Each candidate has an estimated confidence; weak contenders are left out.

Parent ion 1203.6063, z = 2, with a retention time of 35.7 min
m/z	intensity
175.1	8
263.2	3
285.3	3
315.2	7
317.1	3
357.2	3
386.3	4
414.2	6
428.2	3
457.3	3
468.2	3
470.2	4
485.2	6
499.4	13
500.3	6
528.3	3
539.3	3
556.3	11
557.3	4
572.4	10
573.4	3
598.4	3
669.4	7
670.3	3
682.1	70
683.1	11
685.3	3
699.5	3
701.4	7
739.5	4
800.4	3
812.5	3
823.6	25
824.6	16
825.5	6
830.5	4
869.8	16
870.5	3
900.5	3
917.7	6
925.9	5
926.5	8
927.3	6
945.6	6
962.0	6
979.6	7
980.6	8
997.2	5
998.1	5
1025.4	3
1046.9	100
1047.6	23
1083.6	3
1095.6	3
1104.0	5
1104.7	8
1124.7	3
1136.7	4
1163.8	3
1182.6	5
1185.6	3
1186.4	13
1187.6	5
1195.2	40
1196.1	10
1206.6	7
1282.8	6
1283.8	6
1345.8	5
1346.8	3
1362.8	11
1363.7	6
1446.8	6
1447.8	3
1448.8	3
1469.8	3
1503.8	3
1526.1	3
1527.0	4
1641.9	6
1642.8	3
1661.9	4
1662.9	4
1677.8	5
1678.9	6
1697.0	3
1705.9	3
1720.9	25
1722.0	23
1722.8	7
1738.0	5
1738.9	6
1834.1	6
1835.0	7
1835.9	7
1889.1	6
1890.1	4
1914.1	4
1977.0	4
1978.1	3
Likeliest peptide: AQDVAALPYDVYNREEAAIAAR
Posterior probability: 99%
Modified residues: none
Share of listed intensity explained: 48%
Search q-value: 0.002
Order not fixed by the main ion series: A1-D3, P8-Y9, V11-R14
Ion assignments: 175.1 is y1 | 317.1 is y3 | 572.4 is y6 | 701.4 is y7 | 830.5 is y8 | 1362.8 is y12 | 682.1 is y12²⁺ | 739.5 is y13²⁺ | 1738.0 is y15 | 869.8 is y15²⁺ | 997.2 is y18²⁺ | 1046.9 is y19²⁺ | 315.2 is b3 | 414.2 is b4 | 485.2 is b5 | 556.3 is b6 | 669.4 is b7 | 1705.9 is b15 | 1977.0 is b18 | 1083.6 is y10-NH3 | 1720.9 is y15-NH3 | 468.2 is b5-NH3 | 539.3 is b6-NH3 | 386.3 is a4 | 457.3 is a5 | 528.3 is a6 | 1677.8 is a15 | 557.3 is b6 isotope | 573.4 is y6 isotope | 670.3 is b7 isotope | 1363.7 is y12 isotope | 1722.0 is y15-NH3 isotope | 1738.9 is y15 isotope | 1978.1 is b18 isotope

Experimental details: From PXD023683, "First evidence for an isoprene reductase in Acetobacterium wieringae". Experimental condition: organism: enrichment culture (Acetobacterium wieringae and Comamonas sp.); material: cells; medium: H2/bicarbonate minimal medium; treatment: isoprene; time: 10 days. Enzymatic digestion was performed using trypsin. Data were collected with HCD fragmentation on Orbitrap Fusion Lumos. Fragment masses are of low resolution, good to about 0.5 m/z.